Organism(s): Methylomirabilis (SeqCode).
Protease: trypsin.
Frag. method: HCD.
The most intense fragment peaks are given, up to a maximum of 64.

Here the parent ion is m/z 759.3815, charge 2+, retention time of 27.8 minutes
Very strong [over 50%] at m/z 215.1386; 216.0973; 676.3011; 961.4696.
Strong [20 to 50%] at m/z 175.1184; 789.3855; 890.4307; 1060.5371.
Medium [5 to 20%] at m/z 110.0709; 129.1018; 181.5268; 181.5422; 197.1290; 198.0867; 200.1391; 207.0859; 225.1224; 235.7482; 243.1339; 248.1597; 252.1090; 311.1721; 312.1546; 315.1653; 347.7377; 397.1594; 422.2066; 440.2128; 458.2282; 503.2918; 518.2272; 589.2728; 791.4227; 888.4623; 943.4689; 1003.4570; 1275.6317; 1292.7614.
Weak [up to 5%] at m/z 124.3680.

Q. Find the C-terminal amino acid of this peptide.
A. Arginine (R).

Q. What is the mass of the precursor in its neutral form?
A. That works out to 1516.748 Da: (m/z − 1.00728) × 2.

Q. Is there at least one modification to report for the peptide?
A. No.

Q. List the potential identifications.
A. EISQVATISANNDR, 99%

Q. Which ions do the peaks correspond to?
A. 961.4696 y9, 216.0973 int. SQ, 676.3011 y6, 215.1386 a2, 890.4307 y8, 1060.5371 y10, 175.1184 y1, 789.3855 y7, 1275.6317 y12, 312.1546 b3-H2O, 243.1339 b2, 440.2128 b4-H2O, 198.0867 int. SQ-H2O, 589.2728 y5, 943.4689 y9-H2O, 315.1653 int. SQV, 225.1224 b2-H2O, 458.2282 b4, 518.2272 y4

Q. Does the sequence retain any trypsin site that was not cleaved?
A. Count: 0.

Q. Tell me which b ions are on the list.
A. b2 and b4.